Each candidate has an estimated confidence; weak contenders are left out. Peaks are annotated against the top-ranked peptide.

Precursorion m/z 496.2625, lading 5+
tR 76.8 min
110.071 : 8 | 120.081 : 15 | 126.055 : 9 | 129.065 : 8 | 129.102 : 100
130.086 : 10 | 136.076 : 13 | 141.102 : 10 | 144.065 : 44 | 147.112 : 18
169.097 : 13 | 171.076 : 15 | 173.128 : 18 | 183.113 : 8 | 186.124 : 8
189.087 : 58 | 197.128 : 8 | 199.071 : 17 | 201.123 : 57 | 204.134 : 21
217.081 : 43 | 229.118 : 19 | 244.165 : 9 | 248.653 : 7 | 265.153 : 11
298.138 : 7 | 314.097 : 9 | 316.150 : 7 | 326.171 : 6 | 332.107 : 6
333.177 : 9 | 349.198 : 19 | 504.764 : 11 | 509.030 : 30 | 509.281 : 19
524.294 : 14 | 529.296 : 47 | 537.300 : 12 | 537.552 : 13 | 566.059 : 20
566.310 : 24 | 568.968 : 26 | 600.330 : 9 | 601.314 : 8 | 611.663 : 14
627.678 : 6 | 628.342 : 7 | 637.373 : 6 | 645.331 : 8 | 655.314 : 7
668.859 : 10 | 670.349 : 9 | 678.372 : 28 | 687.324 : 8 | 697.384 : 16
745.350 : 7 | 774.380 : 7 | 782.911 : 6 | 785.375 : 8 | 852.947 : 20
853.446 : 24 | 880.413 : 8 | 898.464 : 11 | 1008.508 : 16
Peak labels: 147.112 is y1; 204.134 is y2; 333.177 is y3; 529.296 is y5; 265.153 is y5++; 600.330 is y6; 697.384 is y7; 349.198 is y7++; 852.947 is y16++; 568.968 is y16+++; 611.663 is y17+++; 678.372 is y19+++; 217.081 is b2; 332.107 is b3; 129.102 is y1-H2O; 130.086 is y1-NH3; 186.124 is y2-H2O; 316.150 is y3-NH3; 199.071 is b2-H2O; 314.097 is b3-H2O; 189.087 is a2; 326.171 is int(PVE); 853.446 is y16++ M+1
Ranking:
1) DTDISIKPEGVREPDKPAPVEGK - 99%
Modifications: none
Calculated monoisotopic mass: 2476.2809 Da
Explained intensity: 49%
Bonds covered: 11 of 22
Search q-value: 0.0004
Protein's organism: Homo sapiens
Residues whose order the peaks leave open: D1-T2, S5-I6, P8-K16, P19-V20

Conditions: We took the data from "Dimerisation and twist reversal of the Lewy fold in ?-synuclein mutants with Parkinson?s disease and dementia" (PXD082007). The biological source of the sample is Homo sapiens. Recorded for this sample: material: brain; extract: sarkosyl-insoluble fraction; method: label-free LC-MS/MS, Q Exactive Plus. The peptides result from digestion with trypsin. Method used for fragmentation: HCD.